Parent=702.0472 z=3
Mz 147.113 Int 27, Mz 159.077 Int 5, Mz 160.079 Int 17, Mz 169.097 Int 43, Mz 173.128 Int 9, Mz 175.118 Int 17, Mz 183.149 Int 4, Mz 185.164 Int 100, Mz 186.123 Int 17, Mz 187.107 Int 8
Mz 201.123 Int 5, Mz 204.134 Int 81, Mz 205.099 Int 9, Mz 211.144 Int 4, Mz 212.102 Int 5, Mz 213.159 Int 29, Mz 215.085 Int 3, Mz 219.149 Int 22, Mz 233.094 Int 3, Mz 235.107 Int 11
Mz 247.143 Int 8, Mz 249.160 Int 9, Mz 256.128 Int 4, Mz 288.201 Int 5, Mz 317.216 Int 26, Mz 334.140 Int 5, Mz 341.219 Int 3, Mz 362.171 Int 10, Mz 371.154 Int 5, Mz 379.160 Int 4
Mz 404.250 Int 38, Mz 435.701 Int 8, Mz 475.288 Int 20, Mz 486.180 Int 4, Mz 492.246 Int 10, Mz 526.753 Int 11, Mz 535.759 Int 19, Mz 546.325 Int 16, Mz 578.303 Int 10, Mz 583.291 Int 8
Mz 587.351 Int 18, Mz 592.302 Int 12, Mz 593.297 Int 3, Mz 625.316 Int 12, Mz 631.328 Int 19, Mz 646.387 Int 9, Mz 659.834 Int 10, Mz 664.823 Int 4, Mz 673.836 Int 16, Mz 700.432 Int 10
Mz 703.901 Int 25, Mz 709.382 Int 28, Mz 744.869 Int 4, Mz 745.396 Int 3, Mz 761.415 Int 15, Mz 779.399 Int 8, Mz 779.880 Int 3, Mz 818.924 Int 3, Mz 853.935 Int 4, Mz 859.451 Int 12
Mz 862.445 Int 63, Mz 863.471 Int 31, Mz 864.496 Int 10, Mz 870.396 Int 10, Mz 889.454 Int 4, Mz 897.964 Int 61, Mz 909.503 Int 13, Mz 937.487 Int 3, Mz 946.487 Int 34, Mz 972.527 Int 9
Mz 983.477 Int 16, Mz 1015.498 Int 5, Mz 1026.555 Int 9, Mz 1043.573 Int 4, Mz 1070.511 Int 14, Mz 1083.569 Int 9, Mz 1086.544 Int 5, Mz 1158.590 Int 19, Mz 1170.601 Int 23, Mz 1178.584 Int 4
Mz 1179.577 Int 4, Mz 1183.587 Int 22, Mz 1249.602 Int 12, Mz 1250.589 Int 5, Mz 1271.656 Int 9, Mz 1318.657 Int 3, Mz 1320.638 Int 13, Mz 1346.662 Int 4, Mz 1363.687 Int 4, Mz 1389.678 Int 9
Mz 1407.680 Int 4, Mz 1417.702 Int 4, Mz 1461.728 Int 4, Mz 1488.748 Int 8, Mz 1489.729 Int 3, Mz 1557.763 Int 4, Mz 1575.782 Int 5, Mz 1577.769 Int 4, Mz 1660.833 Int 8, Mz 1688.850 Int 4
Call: VLPASDDDRLISLYAASLGK
Match probability: 99%
PTMs: none; Formula: C93H154N24O31; Monoisotopic mass: 2103.1212 Da; Explained intensity: 55%; Protein: BEM1-interacting protein 1 (BOI1, P38041); Organism: Saccharomyces cerevisiae; Stretches of unproven order: V1-L2, R9-I11, S12-L13
What each peak is: y(1) at 147.113, internal-AS at 159.077, internal-PA at 169.097, internal-IS-CO at 173.128, internal-LP-CO at 183.149, a(2) at 185.164, y(2)-H2O at 186.123, y(2)-NH3 at 187.107, internal-IS at 201.123, y(2) at 204.134, internal-LP at 211.144, b(2) at 213.159, internal-YA at 235.107, internal-PAS at 256.128, y(3) at 317.216, internal-PASD at 371.154, y(4) at 404.250, y(5) at 475.288, internal-PASDD at 486.180, y(6) at 546.325, y(18) 3+ at 631.328, y(12) 2+ at 646.387, y(13) 2+ at 703.901, y(7) at 709.382, y(14) 2+ at 761.415, y(15) 2+ at 818.924, y(16)-NH3 2+ at 853.935, y(16) 2+ at 862.445, y(17)-NH3 2+ at 889.454, y(17) 2+ at 897.964, y(9) at 909.503, y(18)-H2O 2+ at 937.487, y(18) 2+ at 946.487

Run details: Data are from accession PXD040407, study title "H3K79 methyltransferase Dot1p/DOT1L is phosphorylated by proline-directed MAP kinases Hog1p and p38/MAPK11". Source species: Saccharomyces cerevisiae. Experimental condition: material: purified Dot1p protein (gel band). Digest: trypsin. Instrument: Q Exactive HF.